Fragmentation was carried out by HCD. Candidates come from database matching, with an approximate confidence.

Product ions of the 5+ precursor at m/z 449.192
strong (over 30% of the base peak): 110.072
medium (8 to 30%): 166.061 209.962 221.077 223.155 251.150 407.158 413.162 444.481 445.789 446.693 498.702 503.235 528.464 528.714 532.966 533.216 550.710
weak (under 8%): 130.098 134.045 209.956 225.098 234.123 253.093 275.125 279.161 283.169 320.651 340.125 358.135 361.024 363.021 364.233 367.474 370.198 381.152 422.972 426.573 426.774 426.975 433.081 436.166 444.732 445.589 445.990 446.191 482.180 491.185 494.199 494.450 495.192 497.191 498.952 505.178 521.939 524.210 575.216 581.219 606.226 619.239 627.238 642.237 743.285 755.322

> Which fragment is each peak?
134.05 [y1], 221.08 [y2], 358.14 [y3], 495.19 [y4], 381.15 [y6++], 482.18 [y8++], 550.71 [y9++], 367.47 [y9+++], 619.24 [y10++], 413.16 [y10+++], 497.19 [y12+++], 581.22 [y14+++], 426.57 [y17^5], 251.15 [b2], 364.23 [b3], 503.24 [b8++], 340.13 [y3-H2O], 606.23 [y5-H2O], 743.29 [y6-H2O], 223.16 [a2], 445.59 [prec-H2O^5], 445.79 [prec-NH3^5], 225.10 [int HS], 253.09 [int HD], 275.13 [int HH], 505.18 [int HDHD], 110.07 [imm H], 426.77 [y17^5 M+1], 426.98 [y17^5 M+2], 445.99 [prec-NH3^5 M+1], 446.19 [prec-NH3^5 M+2]

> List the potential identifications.
IHIHHDHDHHSDHEHHSD
Conf.: confident, 99%